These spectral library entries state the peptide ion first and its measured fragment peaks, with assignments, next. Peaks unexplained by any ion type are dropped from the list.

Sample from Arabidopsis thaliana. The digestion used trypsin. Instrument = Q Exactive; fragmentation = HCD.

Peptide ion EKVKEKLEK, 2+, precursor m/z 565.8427
84.082 [0.183] = Imm-K-NH3, 129.103 [0.559] = y1-H2O, 130.087 [0.082] = y1-NH3, 147.113 [0.266] = y1, 240.134 [0.286] = b2-H2O,
258.146 [0.109] = b2, 276.155 [0.039] = y2, 339.203 [0.048] = b3-H2O, 357.214 [0.117] = b3, 389.240 [0.042] = y3,
492.795 [0.040] = b8^2, 501.322 [0.095] = y8^2, 517.339 [0.029] = y4, 556.838 [1.000] = precursor-H2O^2, 628.372 [0.038] = y5-H2O,
646.380 [0.078] = y5, 774.470 [0.202] = y6, 837.520 [0.047] = b7-H2O, 855.531 [0.034] = b7, 873.541 [0.238] = y7,
966.568 [0.042] = b8-H2O, 984.577 [0.079] = b8
Reliability: confident, 99%

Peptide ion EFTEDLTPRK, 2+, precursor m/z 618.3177
102.055 [0.081] = a1, 120.081 [0.223] = Imm-F, 129.102 [0.077] = y1-H2O, 147.113 [0.286] = y1, 249.123 [1.000] = a2,
259.107 [0.160] = b2-H2O, 277.118 [0.350] = b2, 346.123 [0.206] = internal TED, 360.155 [0.304] = b3-H2O, 383.238 [0.061] = y3-NH3,
400.264 [0.493] = y3, 420.729 [0.065] = y7-H2O^2, 480.261 [0.344] = y8^2, 501.313 [0.647] = y4, 553.794 [0.225] = y9^2,
604.227 [0.050] = b5-H2O, 609.310 [0.415] = precursor-H2O^2, 614.396 [0.628] = y5, 729.423 [0.851] = y6, 858.466 [0.478] = y7,
959.509 [0.912] = y8
Reliability: confident, 99%

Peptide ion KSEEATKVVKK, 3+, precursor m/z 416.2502
101.108 [0.027] = a1, 129.102 [1.000] = y1-H2O, 130.087 [0.196] = y1-NH3, 147.113 [0.224] = y1, 189.087 [0.067] = internal SE-CO,
217.082 [0.100] = internal SE, 228.171 [0.057] = internal KV, 230.150 [0.030] = internal TK, 257.198 [0.039] = y2-H2O, 275.208 [0.084] = y2,
301.224 [0.026] = y5^2, 346.126 [0.038] = internal SEE, 374.276 [0.089] = y3, 387.264 [0.037] = y7^2, 410.246 [0.089] = precursor-H2O^3,
410.576 [0.382] = precursor-NH3^3, 442.783 [0.032] = y8-H2O^2, 451.789 [0.037] = y8^2, 455.336 [0.029] = y4-H2O, 473.344 [0.129] = y4,
507.304 [0.029] = y9-H2O^2, 516.310 [0.045] = y9^2, 542.308 [0.035] = b10-NH3^2, 550.820 [0.138] = b10^2, 559.825 [0.340] = y10^2,
601.443 [0.035] = y5, 646.308 [0.035] = b6, 702.491 [0.030] = y6, 873.465 [0.027] = b8, 902.564 [0.042] = y8,
972.540 [0.036] = b9
Reliability: confident, 99%

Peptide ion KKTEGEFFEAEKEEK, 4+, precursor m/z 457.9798
129.102 [1.000] = b2^2, 130.086 [0.298] = y1-NH3, 147.112 [0.329] = y1, 258.144 [0.217] = y2-H2O, 267.148 [0.434] = y4^2,
276.154 [0.214] = y2, 387.185 [0.261] = y3-H2O, 405.197 [0.213] = y3, 422.705 [0.266] = y7-H2O^2, 453.720 [0.259] = precursor-NH3^4,
453.971 [0.276] = precursor-NH3^4+i, 505.241 [0.558] = y8^2, 533.290 [0.316] = y4, 578.777 [0.217] = y9^2, 579.277 [0.308] = y9^2+i,
733.373 [0.551] = y6, 803.395 [0.328] = b7-NH3, 862.412 [0.333] = y7
Reliability: confident, 99%